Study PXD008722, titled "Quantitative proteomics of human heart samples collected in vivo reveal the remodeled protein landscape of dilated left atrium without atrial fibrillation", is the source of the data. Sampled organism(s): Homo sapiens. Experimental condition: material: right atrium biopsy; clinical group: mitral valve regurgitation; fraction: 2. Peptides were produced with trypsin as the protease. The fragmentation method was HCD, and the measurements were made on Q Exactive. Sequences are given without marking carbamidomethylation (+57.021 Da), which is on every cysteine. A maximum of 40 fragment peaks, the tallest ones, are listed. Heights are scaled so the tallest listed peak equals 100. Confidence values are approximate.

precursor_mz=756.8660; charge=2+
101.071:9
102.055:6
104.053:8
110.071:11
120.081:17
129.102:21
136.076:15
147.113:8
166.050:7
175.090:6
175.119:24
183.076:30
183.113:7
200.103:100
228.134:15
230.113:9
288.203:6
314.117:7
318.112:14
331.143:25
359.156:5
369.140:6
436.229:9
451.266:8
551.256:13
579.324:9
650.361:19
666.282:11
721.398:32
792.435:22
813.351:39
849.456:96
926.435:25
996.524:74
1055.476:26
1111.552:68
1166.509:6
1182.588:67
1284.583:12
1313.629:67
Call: AQMADFGAAAQYLR 0.99
Modified residues: none
Precursor mass error: -1.1 ppm
Explained intensity: 75%
Backbone bonds with an ion: 12 of 13
Protein match: Myosin-6 (MYH6, P13533)
Position in protein: 4-17
Organism: Homo sapiens
Precursor neutral mass: 1511.717 Da
Termini: one end was not made by the enzyme
Assignments:
| m/z | ion |
|---|---|
| 101.071 | imm(Q) |
| 104.053 | imm(M) |
| 120.081 | imm(F) |
| 136.076 | imm(Y) |
| 175.119 | y1 |
| 183.076 | b2-17 |
| 200.103 | b2 |
| 288.203 | y2 |
| 314.117 | b3-17 |
| 318.112 | internal MAD |
| 331.143 | b3 |
| 451.266 | y3 |
| 579.324 | y4 |
| 650.361 | y5 |
| 721.398 | y6 |
| 792.435 | y7 |
| 849.456 | y8 |
| 996.524 | y9 |
| 1111.552 | y10 |
| 1182.588 | y11 |
| 1313.629 | y12 |